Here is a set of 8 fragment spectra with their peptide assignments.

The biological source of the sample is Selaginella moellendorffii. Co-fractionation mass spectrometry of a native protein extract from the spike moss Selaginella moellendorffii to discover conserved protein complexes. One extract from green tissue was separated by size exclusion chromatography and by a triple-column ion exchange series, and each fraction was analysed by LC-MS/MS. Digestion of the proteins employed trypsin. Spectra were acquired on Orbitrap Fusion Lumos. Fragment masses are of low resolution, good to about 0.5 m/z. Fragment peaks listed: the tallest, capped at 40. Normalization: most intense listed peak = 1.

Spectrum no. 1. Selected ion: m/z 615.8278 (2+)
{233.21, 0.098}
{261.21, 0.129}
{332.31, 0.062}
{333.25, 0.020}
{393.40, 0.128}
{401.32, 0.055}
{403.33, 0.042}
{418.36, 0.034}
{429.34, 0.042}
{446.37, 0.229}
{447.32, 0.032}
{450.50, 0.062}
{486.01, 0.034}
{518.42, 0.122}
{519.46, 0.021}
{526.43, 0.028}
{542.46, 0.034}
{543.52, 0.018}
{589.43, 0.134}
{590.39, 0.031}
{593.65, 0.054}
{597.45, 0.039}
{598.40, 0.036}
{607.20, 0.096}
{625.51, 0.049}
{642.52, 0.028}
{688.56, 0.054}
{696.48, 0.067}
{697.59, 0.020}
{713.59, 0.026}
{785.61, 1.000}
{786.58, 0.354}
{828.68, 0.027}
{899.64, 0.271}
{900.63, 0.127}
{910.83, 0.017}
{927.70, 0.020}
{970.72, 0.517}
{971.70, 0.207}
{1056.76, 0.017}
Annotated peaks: 403.33 y3 | 518.42 y4 | 589.43 y5 | 688.56 y6 | 785.61 y7 | 393.40 y7^2+ | 899.64 y8 | 450.50 y8^2+ | 970.72 y9 | 486.01 y9^2+ | 542.46 y10^2+ | 261.21 b2 | 332.31 b3 | 446.37 b4 | 642.52 b6 | 713.59 b7 | 828.68 b8 | 927.70 b9 | 1056.76 b10 | 429.34 b4-NH3 | 526.43 b5-NH3 | 625.51 b6-NH3 | 696.48 b7-NH3 | 233.21 a2 | 418.36 a4 | 607.20 p-H2O^2+ | 447.32 b4 isotope | 519.46 y4 isotope | 590.39 y5 isotope | 697.59 b7-NH3 isotope | 786.58 y7 isotope | 900.63 y8 isotope | 971.70 y9 isotope
Call: FLANPVADVER
Conf.: high, 99%
Not ruled out: -
Chemical formula: C55H87N15O17 | Monoisotopic mass: 1229.6404 Da

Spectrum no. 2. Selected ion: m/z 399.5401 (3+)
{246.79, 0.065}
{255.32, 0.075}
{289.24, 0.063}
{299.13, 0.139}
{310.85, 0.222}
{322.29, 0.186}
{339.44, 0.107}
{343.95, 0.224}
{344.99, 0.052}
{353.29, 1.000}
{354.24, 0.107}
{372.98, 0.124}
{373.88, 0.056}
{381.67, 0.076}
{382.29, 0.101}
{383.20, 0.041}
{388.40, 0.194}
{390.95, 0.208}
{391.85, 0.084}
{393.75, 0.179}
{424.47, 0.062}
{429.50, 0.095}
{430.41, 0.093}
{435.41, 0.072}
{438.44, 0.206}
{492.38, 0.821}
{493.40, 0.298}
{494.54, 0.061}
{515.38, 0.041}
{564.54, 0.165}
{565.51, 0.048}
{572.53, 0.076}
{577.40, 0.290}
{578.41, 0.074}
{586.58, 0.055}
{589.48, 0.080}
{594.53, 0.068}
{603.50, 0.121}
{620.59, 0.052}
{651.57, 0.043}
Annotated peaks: 322.29 y2 | 435.41 y3 | 492.38 y4 | 620.59 y5 | 310.85 y5^2+ | 577.40 b5 | 289.24 b5^2+ | 353.29 b6^2+ | 438.44 b8^2+ | 429.50 b8-H2O^2+ | 393.75 p-H2O^3+ | 493.40 y4 isotope | 578.41 b5 isotope
Call: KDEGFQGLFR
Conf.: high, 99%
Not ruled out: -
Chemical formula: C54H81N15O16 | Monoisotopic mass: 1195.5986 Da

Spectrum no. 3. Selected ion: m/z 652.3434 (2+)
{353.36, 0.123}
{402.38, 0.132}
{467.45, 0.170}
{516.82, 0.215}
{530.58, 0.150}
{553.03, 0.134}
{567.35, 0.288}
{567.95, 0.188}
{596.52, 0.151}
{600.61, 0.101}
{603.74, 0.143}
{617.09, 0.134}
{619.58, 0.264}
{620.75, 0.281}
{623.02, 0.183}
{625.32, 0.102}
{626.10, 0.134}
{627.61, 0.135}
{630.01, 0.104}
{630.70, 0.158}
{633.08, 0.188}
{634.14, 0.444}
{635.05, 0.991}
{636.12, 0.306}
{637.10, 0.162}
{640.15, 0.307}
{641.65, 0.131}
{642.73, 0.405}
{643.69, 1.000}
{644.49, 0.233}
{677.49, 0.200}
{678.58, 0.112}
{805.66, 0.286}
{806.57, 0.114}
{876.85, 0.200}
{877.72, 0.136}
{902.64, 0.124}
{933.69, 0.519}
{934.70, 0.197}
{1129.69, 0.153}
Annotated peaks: 402.38 y3 | 530.58 y4 | 677.49 y5 | 805.66 y6 | 933.69 y7 | 467.45 y7^2+ | 627.61 b6 | 902.64 b8 | 1129.69 b10 | 353.36 b4-H2O | 643.69 p-H2O^2+ | 678.58 y5 isotope | 806.57 y6 isotope | 934.70 y7 isotope
Call: GLTVQQM[Oxidation]QNLR
Conf.: high, 99%
Not ruled out: -
Chemical formula: C53H94N18O18S | Monoisotopic mass: 1302.6714 Da

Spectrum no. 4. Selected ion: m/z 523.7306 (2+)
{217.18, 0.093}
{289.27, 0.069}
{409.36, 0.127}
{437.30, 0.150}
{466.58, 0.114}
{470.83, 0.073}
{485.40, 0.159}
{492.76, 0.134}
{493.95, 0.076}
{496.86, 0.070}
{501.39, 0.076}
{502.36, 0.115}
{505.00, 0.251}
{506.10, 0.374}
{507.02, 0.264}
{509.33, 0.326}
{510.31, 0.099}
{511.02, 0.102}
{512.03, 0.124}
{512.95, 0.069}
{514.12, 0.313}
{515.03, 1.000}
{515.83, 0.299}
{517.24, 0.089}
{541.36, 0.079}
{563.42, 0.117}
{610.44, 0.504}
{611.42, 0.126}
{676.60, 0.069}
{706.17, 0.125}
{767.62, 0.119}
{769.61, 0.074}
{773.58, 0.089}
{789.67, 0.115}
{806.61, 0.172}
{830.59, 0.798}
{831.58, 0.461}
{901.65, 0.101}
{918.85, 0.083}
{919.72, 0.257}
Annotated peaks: 289.27 y3 | 509.33 y5 | 610.44 y6 | 773.58 y7 | 830.59 y8 | 217.18 b2 | 437.30 b4 | 409.36 a4 | 515.03 p-H2O^2+ | 510.31 y5 isotope | 611.42 y6 isotope | 831.58 y8 isotope
Call: SEGYTGYGGR
Conf.: high, 99%
Not ruled out: -
Chemical formula: C44H63N13O17 | Monoisotopic mass: 1045.4465 Da

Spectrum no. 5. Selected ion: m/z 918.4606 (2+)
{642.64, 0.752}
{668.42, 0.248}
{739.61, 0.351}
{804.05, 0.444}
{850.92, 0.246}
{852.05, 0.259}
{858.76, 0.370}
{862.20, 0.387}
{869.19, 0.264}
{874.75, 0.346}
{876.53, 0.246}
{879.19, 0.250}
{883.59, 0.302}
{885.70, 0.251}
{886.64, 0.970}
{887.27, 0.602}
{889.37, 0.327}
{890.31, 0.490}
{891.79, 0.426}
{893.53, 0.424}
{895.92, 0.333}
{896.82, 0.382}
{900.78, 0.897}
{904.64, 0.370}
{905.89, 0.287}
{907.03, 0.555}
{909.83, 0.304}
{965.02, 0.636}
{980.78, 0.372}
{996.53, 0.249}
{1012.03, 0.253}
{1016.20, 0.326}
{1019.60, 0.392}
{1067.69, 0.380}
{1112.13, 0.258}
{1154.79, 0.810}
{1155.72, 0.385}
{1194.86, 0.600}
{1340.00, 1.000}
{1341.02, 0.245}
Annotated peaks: 668.42 y5 | 739.61 y6 | 980.78 y9 | 1067.69 y10 | 1154.79 y11 | 862.20 y17^2+ | 885.70 a10 | 909.83 p-H2O^2+ | 1155.72 y11 isotope
Call: IPSVDAVSSGAIASDYQR
Conf.: fairly high, 90%
Not ruled out: -
Chemical formula: C78H126N22O29 | Monoisotopic mass: 1834.9061 Da

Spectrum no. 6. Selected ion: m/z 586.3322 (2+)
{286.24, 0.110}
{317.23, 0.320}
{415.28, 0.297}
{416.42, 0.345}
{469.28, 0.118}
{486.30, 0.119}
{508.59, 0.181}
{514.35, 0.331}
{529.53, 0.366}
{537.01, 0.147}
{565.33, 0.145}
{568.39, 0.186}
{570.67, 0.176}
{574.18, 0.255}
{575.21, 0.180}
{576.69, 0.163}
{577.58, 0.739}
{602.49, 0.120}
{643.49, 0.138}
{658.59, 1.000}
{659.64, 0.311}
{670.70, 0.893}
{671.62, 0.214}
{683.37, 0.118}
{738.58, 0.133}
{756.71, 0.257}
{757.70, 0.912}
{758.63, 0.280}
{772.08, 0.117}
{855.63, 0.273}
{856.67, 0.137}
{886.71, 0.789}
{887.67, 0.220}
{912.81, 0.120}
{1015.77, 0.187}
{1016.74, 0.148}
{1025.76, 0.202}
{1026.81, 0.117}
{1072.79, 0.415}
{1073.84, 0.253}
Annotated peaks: 317.23 y3 | 416.42 y4 | 529.53 y5 | 658.59 y6 | 757.70 y7 | 886.71 y8 | 1015.77 y9 | 508.59 y9^2+ | 1072.79 y10 | 537.01 y10^2+ | 286.24 b3 | 415.28 b4 | 514.35 b5 | 643.49 b6 | 855.63 b8 | 1025.76 b10 | 738.58 b7-H2O | 577.58 p-H2O^2+ | 659.64 y6 isotope | 758.63 y7 isotope | 856.67 b8 isotope | 887.67 y8 isotope | 1016.74 y9 isotope | 1026.81 b10 isotope | 1073.84 y10 isotope
Call: VGEEVEIVGLK
Conf.: high, 99%
Not ruled out: -
Chemical formula: C52H90N12O18 | Monoisotopic mass: 1170.6496 Da | Source protein: Elongation factor Tu (SELMODRAFT_153081, D8S6G0) | Organism: Selaginella moellendorffii

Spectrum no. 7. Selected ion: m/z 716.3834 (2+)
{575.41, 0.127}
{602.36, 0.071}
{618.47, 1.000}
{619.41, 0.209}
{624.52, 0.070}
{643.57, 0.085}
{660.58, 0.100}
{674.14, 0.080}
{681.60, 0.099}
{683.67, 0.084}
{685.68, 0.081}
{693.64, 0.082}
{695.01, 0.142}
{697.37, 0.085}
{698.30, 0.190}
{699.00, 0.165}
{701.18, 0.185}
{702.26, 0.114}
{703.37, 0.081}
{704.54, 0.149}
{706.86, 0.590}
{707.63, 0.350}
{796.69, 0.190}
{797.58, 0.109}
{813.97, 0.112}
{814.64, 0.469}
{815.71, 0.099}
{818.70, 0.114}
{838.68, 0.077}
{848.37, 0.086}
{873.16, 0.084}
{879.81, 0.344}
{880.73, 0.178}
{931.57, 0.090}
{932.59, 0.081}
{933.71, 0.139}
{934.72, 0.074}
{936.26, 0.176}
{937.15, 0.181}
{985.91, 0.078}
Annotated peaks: 618.47 y5 | 818.70 y7 | 933.71 y8 | 624.52 y11^2+ | 814.64 b8 | 619.41 y5 isotope | 815.71 b8 isotope | 934.72 y8 isotope
Call: LAVSQDSIPAFQR
Conf.: fairly high, 90%
Not ruled out: -
Chemical formula: C63H102N18O20 | Monoisotopic mass: 1430.7518 Da

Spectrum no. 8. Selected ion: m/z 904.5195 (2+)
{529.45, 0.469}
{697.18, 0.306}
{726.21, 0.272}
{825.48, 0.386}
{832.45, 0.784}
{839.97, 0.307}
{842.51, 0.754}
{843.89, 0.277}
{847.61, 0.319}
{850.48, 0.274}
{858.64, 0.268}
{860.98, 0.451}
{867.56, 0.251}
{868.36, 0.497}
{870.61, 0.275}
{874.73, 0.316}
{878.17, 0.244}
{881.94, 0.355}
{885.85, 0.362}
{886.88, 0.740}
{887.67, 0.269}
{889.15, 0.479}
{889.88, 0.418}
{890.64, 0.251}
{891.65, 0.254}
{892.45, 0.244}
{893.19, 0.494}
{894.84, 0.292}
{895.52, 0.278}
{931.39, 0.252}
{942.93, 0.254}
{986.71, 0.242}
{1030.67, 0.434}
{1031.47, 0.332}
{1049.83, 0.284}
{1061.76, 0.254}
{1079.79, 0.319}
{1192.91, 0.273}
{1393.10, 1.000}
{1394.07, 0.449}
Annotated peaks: 529.45 y5 | 842.51 y8 | 1393.10 y13 | 697.18 y13^2+ | 867.56 b9 | 1079.79 b11 | 850.48 b9-NH3 | 1061.76 b11-H2O | 895.52 p-H2O^2+ | 1394.07 y13 isotope
Call: TSAGVPIIQVLSIPAGER
Conf.: fairly high, 90%
Not ruled out: -
Chemical formula: C80H138N22O25 | Monoisotopic mass: 1807.0203 Da | Source protein: DNA topoisomerase (ATP-hydrolyzing) (SELMODRAFT_126010, D8SVR4) | Organism: Selaginella moellendorffii